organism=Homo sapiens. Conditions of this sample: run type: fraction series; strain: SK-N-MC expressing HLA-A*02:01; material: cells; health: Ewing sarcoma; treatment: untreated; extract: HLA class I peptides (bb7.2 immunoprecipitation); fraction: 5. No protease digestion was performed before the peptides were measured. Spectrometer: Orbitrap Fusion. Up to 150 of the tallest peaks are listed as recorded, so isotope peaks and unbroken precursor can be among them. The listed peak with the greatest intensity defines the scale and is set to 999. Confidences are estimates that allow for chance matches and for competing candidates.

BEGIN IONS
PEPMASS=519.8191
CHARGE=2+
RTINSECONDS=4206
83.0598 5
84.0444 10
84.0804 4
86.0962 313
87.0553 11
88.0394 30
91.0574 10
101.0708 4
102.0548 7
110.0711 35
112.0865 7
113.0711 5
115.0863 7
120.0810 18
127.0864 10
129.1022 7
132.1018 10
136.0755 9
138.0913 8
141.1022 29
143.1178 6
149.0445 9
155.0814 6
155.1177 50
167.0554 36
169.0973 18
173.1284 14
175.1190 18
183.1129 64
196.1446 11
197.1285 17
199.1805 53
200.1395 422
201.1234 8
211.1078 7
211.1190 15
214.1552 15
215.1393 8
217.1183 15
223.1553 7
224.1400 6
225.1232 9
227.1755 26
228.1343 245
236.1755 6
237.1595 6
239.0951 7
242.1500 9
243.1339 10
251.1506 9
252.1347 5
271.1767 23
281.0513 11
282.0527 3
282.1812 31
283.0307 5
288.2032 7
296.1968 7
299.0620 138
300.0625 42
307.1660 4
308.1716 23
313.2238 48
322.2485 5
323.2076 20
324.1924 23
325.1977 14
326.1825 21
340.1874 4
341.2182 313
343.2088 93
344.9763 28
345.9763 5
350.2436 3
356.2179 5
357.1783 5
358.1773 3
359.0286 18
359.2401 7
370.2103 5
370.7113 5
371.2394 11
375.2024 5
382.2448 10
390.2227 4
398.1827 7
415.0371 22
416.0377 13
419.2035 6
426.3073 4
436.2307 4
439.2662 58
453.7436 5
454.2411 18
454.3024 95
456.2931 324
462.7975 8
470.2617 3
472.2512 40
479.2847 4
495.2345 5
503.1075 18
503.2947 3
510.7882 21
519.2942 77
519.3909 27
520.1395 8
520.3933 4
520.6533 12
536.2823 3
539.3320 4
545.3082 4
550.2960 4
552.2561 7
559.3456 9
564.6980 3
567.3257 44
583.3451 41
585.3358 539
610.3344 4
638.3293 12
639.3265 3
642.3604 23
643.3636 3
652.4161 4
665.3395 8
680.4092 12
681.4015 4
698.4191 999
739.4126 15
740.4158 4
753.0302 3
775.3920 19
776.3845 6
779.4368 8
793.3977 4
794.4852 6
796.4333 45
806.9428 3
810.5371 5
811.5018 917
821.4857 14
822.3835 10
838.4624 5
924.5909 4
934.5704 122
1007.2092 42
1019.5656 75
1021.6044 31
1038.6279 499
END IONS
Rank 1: NLLIEPARI [0.99]
Matched intensity: 75%
Bond coverage: 8 of 8
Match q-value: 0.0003
Taxon: Homo sapiens
Residues whose order the peaks leave open: none
Interpreted peaks: immonium E-H2O = 84.0444 | immonium L/I = 86.0962 | a1 = 87.0553 | immonium E = 102.0548 | immonium R-NH3 = 112.0865 | y1 = 132.1018 | internal-PA-CO = 141.1022 | internal-PA = 169.0973 | internal-LL-CO = 199.1805 | a2 = 200.1395 | b2-NH3 = 211.1078 | internal-IE-CO = 215.1393 | internal-IE-H2O = 225.1232 | internal-LL = 227.1755 | b2 = 228.1343 | internal-IE = 243.1339 | y2-NH3 = 271.1767 | y2 = 288.2032 | a3 = 313.2238 | b3-H2O = 323.2076 | b3-NH3 = 324.1924 | internal-PAR = 325.1977 | internal-IEP = 340.1874 | b3 = 341.2182 | internal-LIE = 356.2179 | y3 = 359.2401 | a4 = 426.3073 | y4-NH3 = 439.2662 | internal-EPAR = 454.2411 | b4 = 454.3024 | y4 = 456.2931 | y8++ = 462.7975 | y5-H2O = 567.3257 | b5 = 583.3451 | y5 = 585.3358 | y6 = 698.4191 | y7 = 811.5018 | y8 = 924.5909 | parent = 1038.6279
Another precursor seems to contribute: QLGPPYHIL (2+, m/z 519.29): b2 = 242.1500 | y3 = 382.2448 | y4 = 545.3082 | y5 = 642.3604 | y6 = 739.4126 | b7 = 793.3977 | y7 = 796.4333